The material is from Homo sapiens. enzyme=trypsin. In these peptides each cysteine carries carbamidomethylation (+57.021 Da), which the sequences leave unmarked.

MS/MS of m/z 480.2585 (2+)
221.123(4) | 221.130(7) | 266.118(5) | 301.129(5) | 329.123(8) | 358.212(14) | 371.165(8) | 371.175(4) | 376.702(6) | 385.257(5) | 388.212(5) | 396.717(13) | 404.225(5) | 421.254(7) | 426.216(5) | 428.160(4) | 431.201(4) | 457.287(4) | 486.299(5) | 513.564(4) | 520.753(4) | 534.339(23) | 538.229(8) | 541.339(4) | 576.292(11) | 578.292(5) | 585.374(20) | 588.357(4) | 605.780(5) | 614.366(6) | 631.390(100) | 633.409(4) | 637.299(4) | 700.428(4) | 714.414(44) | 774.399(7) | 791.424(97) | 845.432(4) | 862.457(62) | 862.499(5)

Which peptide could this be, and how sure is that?
PACPLFVR
P(correct): 0.99

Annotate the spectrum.
* 301.129 = a3
* 329.123 = b3
* 358.212 = int PLF
* 371.175 = int CPL
* 404.225 = y3-NH3
* 421.254 = y3
* 534.339 = y4
* 614.366 = y5-NH3
* 631.390 = y5
* 774.399 = y6-NH3
* 791.424 = y6
* 845.432 = y7-NH3
* 862.457 = y7

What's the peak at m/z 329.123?
The peak at m/z 329.123 is b3: the first 3 residues (PAC), charge 1+.

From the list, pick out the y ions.
y3, y4, y5, y6 and y7.

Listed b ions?
b3.

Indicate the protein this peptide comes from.
Transmembrane protein 33 (TMEM33, P57088), residues 222 to 229.